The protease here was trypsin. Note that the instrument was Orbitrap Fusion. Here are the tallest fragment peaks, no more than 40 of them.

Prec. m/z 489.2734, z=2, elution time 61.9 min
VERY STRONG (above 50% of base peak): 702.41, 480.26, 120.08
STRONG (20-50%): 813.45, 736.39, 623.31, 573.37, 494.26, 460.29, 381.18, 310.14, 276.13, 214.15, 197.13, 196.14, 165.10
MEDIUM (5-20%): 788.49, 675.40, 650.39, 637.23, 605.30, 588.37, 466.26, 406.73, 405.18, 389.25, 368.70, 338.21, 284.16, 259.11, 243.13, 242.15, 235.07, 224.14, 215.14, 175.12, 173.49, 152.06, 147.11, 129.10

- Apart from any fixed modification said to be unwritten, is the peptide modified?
  None.

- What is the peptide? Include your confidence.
  * FQELATIR - 99%

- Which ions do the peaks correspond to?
  y1 (175.12), y3 (389.25), y4 (460.29), y5 (573.37), y6 (702.41), b2 (276.13), b3 (405.18), y7-NH3 (813.45), y7-H2O 2+ (406.73), b2-NH3 (259.11), precursor-H2O 2+ (480.26), int(TI-H2O) (197.13), int(TI) (215.14), int(EL) (243.13), Imm-F (120.08)

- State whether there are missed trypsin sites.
  No, none.

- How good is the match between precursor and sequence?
  theoretical_mz=489.2744; error=-2.0 ppm.